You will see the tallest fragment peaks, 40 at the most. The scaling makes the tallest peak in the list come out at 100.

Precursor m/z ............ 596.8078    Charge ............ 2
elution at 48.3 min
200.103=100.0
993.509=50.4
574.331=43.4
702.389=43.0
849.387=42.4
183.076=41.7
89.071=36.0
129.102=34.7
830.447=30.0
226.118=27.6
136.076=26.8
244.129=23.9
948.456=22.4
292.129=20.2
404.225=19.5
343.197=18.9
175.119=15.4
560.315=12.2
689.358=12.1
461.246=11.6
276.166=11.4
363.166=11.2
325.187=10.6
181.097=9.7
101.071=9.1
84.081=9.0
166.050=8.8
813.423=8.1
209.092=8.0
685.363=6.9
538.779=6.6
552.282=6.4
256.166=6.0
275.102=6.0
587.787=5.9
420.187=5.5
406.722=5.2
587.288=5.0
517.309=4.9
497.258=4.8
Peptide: AQYQQGIQTR
ID confidence: 0.99
Monoisotopic mass: 1191.5996 Da
Precursor mass error: +1.2 ppm
Cleavages seen: 8 of 9
Taxon: Nematostella vectensis
Observed mass: 1191.601 Da
Residues the ladder does not order: A1-Q2
Fragment assignments:
y_1: 175.119
y_2: 276.166
y_3: 404.225
y_4: 517.309
y_5: 574.331
y_6: 702.389
y_7: 830.447
y_8: 993.509
y_8 2+: 497.258
b_2: 200.103
b_3: 363.166
y_6-NH3: 685.363
y_7-NH3: 813.423
y_7-H2O 2+: 406.722
y_9-H2O 2+: 552.282
b_2-NH3: 183.076
int QY: 292.129
int IQT-H2O: 325.187
int IQT: 343.197
int QYQ: 420.187
imm Q: 101.071
imm Y: 136.076

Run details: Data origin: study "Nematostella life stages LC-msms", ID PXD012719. Sample organism: Nematostella vectensis. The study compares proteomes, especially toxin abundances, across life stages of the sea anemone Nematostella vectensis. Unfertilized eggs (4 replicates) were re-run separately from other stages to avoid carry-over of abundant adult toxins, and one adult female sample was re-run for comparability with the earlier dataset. Digestion: trypsin. MS2 spectra: HCD, acquired on Q Exactive.